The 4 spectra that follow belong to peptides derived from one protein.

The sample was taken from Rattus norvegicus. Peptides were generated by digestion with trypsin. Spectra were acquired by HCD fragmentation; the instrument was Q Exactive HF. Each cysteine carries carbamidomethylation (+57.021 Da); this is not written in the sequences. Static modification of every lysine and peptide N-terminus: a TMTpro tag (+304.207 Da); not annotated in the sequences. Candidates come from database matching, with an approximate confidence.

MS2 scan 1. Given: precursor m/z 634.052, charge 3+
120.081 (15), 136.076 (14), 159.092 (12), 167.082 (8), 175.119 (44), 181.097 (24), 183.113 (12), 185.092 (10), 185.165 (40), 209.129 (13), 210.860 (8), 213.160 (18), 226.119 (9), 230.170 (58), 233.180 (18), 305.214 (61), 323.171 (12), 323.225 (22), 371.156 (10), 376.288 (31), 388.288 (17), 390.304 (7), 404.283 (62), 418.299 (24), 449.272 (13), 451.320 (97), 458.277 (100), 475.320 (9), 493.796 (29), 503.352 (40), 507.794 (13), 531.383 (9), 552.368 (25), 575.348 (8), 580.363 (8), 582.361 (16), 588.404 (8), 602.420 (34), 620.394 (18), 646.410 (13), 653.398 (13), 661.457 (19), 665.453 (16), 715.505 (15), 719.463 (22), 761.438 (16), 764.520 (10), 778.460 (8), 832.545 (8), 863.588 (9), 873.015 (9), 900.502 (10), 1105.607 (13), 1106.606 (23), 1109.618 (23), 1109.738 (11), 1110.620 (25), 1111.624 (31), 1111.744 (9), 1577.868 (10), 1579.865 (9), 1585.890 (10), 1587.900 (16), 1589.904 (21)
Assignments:
159.092,Imm-W
305.214,cleaved tag
323.171,int. PPQ
376.288,a1
404.283,b1
451.320,y1
507.794,b6^2
575.348,b3
661.457,y3
900.502,b5-NH3
1111.624,b7
Candidate: VGNWRPPQPIK (confidence 0.99)

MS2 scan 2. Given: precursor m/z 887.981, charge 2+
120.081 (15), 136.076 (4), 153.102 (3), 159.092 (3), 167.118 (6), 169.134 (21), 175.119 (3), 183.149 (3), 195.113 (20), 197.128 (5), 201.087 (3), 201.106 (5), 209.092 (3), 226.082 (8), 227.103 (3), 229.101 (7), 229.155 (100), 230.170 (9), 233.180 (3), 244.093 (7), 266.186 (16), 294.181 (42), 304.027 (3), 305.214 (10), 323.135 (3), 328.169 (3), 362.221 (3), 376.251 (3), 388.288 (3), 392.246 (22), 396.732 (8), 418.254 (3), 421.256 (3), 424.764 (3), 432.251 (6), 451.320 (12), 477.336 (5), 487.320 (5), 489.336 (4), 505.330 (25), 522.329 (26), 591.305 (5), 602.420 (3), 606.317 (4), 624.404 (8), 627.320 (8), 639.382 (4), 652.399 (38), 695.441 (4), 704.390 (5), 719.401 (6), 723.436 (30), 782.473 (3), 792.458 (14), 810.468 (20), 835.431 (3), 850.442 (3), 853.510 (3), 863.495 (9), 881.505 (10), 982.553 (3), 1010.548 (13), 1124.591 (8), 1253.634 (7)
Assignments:
120.081,Imm-F
167.118,int. PP-CO
169.134,int. PV-CO
195.113,int. PP
197.128,int. PV
201.087,int. AE
209.092,int. EP-H2O
226.082,int. EN-H2O
227.103,int. EP
229.155,y2
244.093,int. EN
294.181,int. PPV
305.214,cleaved tag
392.246,b1
477.336,a2
487.320,b2-H2O
505.330,b2
522.329,y5
624.404,a3
652.399,b3
695.441,a4
723.436,b4
782.473,a5
792.458,b5-H2O
810.468,b5
853.510,a6
863.495,b6-H2O
881.505,b6
982.553,a7
1010.548,b7
1124.591,b8
1253.634,b9
Candidate: SLFASAENEPPVPL (confidence 0.99)

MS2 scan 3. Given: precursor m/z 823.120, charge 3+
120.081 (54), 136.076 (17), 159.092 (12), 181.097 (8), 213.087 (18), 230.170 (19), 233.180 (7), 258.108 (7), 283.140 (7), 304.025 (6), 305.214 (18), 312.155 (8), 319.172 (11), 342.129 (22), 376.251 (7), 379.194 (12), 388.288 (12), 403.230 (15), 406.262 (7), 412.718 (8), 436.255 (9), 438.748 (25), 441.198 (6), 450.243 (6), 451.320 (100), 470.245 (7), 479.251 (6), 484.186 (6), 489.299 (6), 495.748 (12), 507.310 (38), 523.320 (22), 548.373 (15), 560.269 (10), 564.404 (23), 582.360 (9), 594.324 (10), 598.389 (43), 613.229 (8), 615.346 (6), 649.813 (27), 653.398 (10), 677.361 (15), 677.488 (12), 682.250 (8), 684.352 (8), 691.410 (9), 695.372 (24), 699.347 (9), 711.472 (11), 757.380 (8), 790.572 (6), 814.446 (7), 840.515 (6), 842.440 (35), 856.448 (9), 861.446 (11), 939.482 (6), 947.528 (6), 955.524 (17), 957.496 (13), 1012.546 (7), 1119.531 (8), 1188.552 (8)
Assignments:
159.092,Imm-W
305.214,cleaved tag
406.262,b1
451.320,y1
484.186,int. PPCE
489.299,b2-H2O
507.310,b2
564.404,y2
613.229,int. PPCEE
677.488,y3
790.572,y4
861.446,b5
1119.531,b7
Candidate: TTPPCEECIVWLLLK (confidence 0.90)

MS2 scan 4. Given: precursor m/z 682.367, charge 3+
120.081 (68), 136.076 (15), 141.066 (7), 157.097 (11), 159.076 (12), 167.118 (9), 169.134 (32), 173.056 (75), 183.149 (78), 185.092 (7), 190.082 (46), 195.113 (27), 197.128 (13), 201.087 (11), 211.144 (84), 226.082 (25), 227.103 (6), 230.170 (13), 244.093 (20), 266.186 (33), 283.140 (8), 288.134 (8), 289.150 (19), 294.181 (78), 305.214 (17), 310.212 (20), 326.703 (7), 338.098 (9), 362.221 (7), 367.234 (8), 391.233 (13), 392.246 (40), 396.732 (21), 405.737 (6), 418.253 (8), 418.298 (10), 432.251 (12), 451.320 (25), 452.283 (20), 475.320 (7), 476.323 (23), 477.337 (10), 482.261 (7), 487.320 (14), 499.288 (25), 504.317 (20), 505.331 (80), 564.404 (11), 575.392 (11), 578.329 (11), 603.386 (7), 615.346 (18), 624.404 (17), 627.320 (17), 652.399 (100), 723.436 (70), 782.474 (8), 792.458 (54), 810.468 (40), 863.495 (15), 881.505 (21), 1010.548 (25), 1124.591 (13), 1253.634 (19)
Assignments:
120.081,Imm-F
141.066,int. AS-H2O
157.097,int. VG
159.076,int. AS
167.118,int. PP-CO
169.134,int. PV-CO
173.056,y2-NH3
183.149,int. PL-CO
190.082,y2
195.113,int. PP
197.128,int. PV
201.087,int. AE
211.144,int. PL
226.082,int. EN-H2O
227.103,int. EP
244.093,int. EN
289.150,y3
294.181,int. PPV
305.214,cleaved tag
310.212,int. VPL
367.234,int. PLVG
391.233,int. PPVP
392.246,b1
477.337,a2
482.261,y5-NH3
487.320,b2-H2O
499.288,y5
504.317,int. PPVPL
505.331,b2
603.386,int. PPVPLV
624.404,a3
652.399,b3
723.436,b4
782.474,a5
792.458,y8
810.468,b5
863.495,b6-H2O
881.505,b6
1010.548,b7
1124.591,b8
1253.634,b9
Candidate: SLFASAENEPPVPLVGN (confidence 0.99)

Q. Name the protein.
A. Carbonic anhydrase 3 (Ca3, P14141).

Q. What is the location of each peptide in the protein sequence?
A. TTPPCEECIVWLLLK (198-212), SLFASAENEPPVPL (227-240), SLFASAENEPPVPLVGN (227-243), VGNWRPPQPIK (241-251).

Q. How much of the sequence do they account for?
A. That is 40 of 260 residues, so 15%.